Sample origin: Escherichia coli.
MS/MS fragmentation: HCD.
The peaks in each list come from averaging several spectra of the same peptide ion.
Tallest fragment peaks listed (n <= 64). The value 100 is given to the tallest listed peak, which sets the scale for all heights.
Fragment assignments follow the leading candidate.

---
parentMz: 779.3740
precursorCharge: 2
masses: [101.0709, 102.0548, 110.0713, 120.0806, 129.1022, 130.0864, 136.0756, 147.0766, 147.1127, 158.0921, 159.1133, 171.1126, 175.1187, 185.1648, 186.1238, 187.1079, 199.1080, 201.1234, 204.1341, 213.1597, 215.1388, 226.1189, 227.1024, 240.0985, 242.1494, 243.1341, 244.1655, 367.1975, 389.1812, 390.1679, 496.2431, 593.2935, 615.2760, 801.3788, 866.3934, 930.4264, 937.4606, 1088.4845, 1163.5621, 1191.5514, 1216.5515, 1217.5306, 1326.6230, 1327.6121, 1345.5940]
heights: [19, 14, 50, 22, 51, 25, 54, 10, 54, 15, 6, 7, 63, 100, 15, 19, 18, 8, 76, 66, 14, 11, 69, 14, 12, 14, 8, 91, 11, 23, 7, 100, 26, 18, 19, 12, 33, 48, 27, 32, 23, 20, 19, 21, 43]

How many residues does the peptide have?
Its length is 14 residues.

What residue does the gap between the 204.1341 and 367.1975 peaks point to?
Spacing 163.0634 -> tyrosine (Y), residue mass 163.0633.

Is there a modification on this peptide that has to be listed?
Yes. On the peptide: a sodium ion in place of a proton on E7.

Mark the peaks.
147.1127 [y1], 204.1341 [y2], 367.1975 [y3], 496.2431 [y4], 593.2935 [y5], 930.4264 [y8], 1088.4845 [y10], 1216.5515 [y11], 1345.5940 [y12], 213.1597 [b2], 866.3934 [b8], 1191.5514 [b11], 129.1022 [y1-H2O], 130.0864 [y1-NH3], 186.1238 [y2-H2O], 187.1079 [y2-NH3], 185.1648 [a2], 1163.5621 [a11], 199.1080 [internal PE-CO], 215.1388 [internal LE-CO], 227.1024 [internal PE], 243.1341 [internal LE], 390.1679 [internal PEY], 101.0709 [Imm-Q], 102.0548 [Imm-E], 136.0756 [Imm-Y]

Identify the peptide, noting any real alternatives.
VLEQSAESVPEYGK + a sodium ion in place of a proton (+21.982 Da) (site open)
Probability: 99%

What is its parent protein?
PhoH-like protein (ybeZ, P0A9K3), residues 94 to 107.

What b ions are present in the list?
b2, b8 and b11.

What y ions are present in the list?
y1, y2, y3, y4, y5, y8, y10, y11 and y12.

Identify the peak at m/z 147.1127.
The annotation at m/z 147.1127 is y1, which stands for the last residue (K), charge 1+.